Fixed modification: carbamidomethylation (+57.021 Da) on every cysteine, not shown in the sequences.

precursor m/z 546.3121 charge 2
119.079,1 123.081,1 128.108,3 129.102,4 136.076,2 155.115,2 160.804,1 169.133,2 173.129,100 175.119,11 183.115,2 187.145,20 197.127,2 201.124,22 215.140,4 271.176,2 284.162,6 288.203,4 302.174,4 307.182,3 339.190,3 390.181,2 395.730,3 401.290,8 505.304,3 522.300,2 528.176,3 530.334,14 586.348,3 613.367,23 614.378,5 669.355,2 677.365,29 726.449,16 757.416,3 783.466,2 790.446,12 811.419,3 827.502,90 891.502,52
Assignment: TVTLM[+15.9949]ELIR (firm, 99%)
Chemical formula: C47H86N12O15S
Calculated mass: 1090.6056 Da
Cleavages seen: 7 of 8
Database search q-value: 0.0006
Measured neutral mass: 1090.610 Da
Assignments:
- 173.129: a2
- 827.502: y7-64
- 891.502: y7
- 677.365: y5
- 613.367: y5-64
- 201.124: b2
- 187.145: int. TL-28
- 530.334: y4
- 790.446: y6
- 175.119: y1
- 401.290: y3
- 284.162: b3-18
- 302.174: b3
- 288.203: y2
- 215.140: int. TL
- 339.190: y5(2+)
- 395.730: y6(2+)
- 271.176: y2-17
- 183.115: b2-18

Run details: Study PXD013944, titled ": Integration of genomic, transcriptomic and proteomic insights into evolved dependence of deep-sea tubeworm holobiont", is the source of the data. Digest: trypsin. The experiment used LTQ Orbitrap as its mass spectrometer.